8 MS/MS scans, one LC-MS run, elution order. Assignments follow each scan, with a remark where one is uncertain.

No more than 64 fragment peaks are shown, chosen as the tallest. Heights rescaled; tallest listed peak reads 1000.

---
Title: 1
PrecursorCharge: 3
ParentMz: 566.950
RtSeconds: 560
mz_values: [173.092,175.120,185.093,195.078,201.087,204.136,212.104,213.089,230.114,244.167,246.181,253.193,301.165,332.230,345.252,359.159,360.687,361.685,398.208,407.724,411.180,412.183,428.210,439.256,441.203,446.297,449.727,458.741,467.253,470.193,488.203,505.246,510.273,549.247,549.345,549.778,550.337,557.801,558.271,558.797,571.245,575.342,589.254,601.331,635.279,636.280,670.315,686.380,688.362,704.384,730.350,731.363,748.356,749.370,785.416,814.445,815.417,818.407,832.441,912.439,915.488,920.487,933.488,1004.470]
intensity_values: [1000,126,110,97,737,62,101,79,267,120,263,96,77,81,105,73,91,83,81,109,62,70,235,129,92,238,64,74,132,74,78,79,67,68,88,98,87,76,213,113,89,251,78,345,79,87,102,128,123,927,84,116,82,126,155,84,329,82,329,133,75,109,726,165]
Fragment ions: 204.136 y2+, 301.165 y6++, 332.230 y3+, 411.180 b3+, 601.331 y6+, 635.279 b5+, 636.280 b5+ 13C, 688.362 y7+, 730.350 b6-H2O+, 748.356 b6+, 785.416 y8+
Best hit: C(+57.02)LHHSLYPSPGDKGK with an M+3 precursor (strong)
Monoisotopic mass: 1694.8199 Da
Protein match: A-kinase anchor protein 4 (AKAP4, A0A8U0MUB6)
Residues: 237-251

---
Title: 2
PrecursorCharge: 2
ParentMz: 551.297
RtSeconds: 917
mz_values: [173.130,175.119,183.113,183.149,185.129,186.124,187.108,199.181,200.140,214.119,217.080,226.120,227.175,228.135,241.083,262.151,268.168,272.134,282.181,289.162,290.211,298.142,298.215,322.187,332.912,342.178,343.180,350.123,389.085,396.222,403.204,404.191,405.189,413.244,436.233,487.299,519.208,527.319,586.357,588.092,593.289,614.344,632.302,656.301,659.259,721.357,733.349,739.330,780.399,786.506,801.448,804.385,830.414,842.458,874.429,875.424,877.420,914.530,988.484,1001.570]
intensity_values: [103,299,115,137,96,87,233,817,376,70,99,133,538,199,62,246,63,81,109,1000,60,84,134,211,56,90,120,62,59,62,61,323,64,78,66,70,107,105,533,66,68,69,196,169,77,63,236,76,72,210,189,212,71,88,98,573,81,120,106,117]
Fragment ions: 175.119 y1+, 185.129 int. LA, 199.181 a2+, 227.175 b2+, 272.134 y2-NH3+, 289.162 y2+, 298.215 b3+, 404.191 y3+, 632.302 y5+, 733.349 y6+, 804.385 y7+, 875.424 y8+
Best hit: ILAATIDN(+0.98)NR (very strong)
Monoisotopic mass: 1100.5826 Da

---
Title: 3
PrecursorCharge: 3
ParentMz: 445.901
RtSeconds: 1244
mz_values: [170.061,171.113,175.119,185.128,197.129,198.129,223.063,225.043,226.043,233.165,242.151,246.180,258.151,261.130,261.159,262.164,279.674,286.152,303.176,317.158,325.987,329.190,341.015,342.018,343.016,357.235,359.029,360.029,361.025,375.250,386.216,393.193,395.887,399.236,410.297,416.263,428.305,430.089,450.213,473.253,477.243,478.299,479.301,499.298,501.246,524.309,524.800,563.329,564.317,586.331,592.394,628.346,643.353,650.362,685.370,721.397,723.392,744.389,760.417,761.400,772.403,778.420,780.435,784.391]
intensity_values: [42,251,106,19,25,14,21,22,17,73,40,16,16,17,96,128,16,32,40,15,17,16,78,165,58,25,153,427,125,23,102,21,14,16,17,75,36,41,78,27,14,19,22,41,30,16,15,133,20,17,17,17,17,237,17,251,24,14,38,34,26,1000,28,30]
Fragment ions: 175.119 y1+, 329.190 y3-CH4SO+, 386.216 y4-CH4SO+, 393.193 y3+, 450.213 y4+, 473.253 b4+, 499.298 y5-CH4SO+, 586.331 b5+, 628.346 y6-CH4SO+, 643.353 b6+, 772.403 b7+
Best hit: KTGWIGELGAM(+15.99)R with an M+1 precursor (weak)

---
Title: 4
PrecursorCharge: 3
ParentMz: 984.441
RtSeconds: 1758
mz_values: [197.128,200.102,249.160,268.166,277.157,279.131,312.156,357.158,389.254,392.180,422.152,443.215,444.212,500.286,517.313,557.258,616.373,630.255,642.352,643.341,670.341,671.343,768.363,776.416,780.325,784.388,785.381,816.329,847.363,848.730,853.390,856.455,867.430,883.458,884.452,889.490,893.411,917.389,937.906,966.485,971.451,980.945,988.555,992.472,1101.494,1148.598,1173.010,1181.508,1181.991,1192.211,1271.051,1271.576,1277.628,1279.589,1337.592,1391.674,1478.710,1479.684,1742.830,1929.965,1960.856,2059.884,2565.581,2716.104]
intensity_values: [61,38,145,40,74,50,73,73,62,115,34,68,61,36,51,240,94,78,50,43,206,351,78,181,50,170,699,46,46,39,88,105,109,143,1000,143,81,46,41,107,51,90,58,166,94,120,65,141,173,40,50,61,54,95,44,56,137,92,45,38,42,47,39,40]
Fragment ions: 249.160 a2+, 277.157 b2+, 312.156 int. DPV, 357.158 int. PVC(+57.02), 389.254 y3+, 392.180 b3+, 500.286 y4-NH3+, 517.313 y4+, 616.373 y5+, 630.255 int. PVC(+57.02)GTD, 776.416 y6+, 889.490 y7+, 988.555 y8+, 1101.494 y19++, 1148.598 y9+, 1173.010 y20-NH3++, 1181.508 y20++, 1271.051 y22-NH3++, 1277.628 y10+, 1279.589 y22++, 1391.674 y11+, 1478.710 y12+, 1742.830 y14+
Best hit: IYDPVC(+57.02)GTDGETYSNEC(+57.02)VLC(+57.02)VQNKK with an M+2 precursor (very strong)
Monoisotopic mass: 2948.2990 Da
Protein match: Serine protease inhibitor Kazal-type 1 (SPINK1, M3Y8P9)
Residues: 42-66

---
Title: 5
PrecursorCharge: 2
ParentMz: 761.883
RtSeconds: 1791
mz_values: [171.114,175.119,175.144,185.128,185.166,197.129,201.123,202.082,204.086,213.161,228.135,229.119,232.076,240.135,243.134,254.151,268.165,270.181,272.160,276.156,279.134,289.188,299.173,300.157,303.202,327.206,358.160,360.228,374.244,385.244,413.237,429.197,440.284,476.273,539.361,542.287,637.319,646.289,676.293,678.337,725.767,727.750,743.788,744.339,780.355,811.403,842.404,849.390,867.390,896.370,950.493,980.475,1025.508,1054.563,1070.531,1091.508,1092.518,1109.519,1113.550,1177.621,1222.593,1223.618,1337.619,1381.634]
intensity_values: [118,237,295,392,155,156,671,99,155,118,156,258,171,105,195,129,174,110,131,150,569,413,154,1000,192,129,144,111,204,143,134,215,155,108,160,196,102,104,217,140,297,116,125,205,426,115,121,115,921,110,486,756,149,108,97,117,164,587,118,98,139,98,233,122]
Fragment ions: 185.128 b2+, 272.160 a3+, 276.156 y2+, 300.157 b3+, 358.160 int. DIE, 385.244 a4+, 413.237 b4+, 476.273 y4+, 542.287 b5+, 780.355 y7+, 849.390 y8-H2O+, 867.390 y8+, 980.475 y9+, 1091.508 y10-H2O+, 1092.518 y10-H2O+ 13C, 1109.519 y10+, 1222.593 y11+, 1337.619 y12+
Best hit: ALDIELSGSC(+57.02)SIEK with an M+1 precursor (very strong)
Monoisotopic mass: 1520.7392 Da

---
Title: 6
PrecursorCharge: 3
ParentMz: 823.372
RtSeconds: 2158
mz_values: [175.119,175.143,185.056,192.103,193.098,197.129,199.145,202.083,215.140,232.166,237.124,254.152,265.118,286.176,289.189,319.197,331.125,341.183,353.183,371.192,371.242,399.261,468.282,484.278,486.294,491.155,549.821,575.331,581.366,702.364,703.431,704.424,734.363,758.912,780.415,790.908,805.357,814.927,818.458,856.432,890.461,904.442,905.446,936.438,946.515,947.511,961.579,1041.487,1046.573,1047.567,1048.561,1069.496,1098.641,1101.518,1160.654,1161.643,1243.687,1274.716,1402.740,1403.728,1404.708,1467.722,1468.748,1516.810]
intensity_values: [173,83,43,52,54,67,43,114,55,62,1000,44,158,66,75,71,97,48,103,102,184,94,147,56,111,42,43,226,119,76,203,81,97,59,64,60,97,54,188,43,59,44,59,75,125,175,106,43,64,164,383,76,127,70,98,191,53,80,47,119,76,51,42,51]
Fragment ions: 175.119 y1+, 197.129 int. PV, 202.083 int. SN, 215.140 int. LT, 237.124 a2+, 265.118 b2+, 331.125 int. SNE, 371.242 y3+, 491.155 int. SNEC(+57.02), 575.331 y5+, 702.364 y12-CH4SO++, 703.431 y6+, 734.363 y12++, 758.912 y13-CH4SO++, 790.908 y13++, 818.458 y7+, 856.432 y14++, 904.442 y15-CH4SO++, 936.438 y15++, 946.515 y8+, 947.511 y8+ 13C, 1047.567 y9+, 1069.496 y18-CH4SO++, 1101.518 y18++, 1160.654 y10+, 1243.687 y11-CH4SO+, 1403.728 y12-CH4SO+, 1467.722 y12+, 1516.810 y13-CH4SO+
Best hit: TYSNEC(+57.02)MLC(+57.02)M(+15.99)LTQN(+0.98)KGFPVR with an M+2 precursor (moderate)

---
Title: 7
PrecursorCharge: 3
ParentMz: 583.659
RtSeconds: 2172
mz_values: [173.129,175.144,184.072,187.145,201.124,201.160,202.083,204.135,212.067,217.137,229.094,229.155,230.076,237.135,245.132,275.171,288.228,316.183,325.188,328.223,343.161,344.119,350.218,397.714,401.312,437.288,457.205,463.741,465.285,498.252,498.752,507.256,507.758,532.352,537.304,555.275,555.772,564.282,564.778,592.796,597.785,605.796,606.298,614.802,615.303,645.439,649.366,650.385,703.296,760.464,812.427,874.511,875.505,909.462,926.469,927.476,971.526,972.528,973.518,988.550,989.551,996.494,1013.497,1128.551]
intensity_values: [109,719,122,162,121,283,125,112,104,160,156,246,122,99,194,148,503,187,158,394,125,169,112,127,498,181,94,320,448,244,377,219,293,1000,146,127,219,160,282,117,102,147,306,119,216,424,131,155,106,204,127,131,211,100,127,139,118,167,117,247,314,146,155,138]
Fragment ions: 204.135 y2+, 275.171 y3+, 537.304 y5+, 650.385 y6+
Best hit: GKADALSLDGGLIYVAGK with an M+1 precursor (weak)

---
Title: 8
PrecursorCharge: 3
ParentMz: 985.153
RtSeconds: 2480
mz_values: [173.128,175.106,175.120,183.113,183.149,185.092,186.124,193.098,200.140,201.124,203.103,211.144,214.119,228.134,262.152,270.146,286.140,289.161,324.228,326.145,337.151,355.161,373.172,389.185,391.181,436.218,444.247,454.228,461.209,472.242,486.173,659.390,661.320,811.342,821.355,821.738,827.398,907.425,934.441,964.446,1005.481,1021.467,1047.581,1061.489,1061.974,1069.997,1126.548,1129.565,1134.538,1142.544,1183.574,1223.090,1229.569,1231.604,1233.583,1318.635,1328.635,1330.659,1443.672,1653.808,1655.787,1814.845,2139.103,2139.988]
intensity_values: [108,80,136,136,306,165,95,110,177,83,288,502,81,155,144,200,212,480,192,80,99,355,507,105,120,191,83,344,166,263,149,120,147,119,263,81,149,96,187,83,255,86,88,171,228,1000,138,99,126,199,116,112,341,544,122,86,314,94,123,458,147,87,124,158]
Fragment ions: 173.128 int. SI-CO, 175.106 a2+, 175.120 y1+, 183.113 int. SI-H2O, 183.149 int. PL-CO, 185.092 b2-H2O+, 201.124 int. SI, 203.103 b2+, 211.144 int. PL, 286.140 b3-H2O+, 289.161 y2+, 324.228 int. PLL, 326.145 int. PNN, 373.172 b4-H2O+, 391.181 b4+, 461.209 y4+, 472.242 b5-H2O+, 661.320 y6+, 821.355 y7+, 827.398 y15++, 907.425 y16++, 934.441 y8+, 964.446 y17++, 1005.481 y9+, 1021.467 y18++, 1061.489 y19-NH3++, 1069.997 y19++, 1126.548 y20++, 1142.544 y10+, 1223.090 y22-NH3++, 1229.569 y11+, 1231.604 y22++, 1328.635 y12+, 1443.672 y13+, 1653.808 y15+
Best hit: TTTSVPLLPNNC(+57.02)PLDVSHAIC(+57.02)SIGDNR with an M+2 precursor (very strong)
Monoisotopic mass: 2950.4277 Da
Protein match: Calicin (CCIN, M3Z4A1)
Residues: 500-526

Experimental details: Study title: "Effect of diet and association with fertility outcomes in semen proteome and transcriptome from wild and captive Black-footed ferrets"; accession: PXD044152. Source organism: Mustela nigripes. Experimental condition: material: semen (pooled by diet group); method: C18 nanoLC 60 min, Orbitrap Exploris 480, data-dependent acquisition. The proteins underwent trypsin digestion.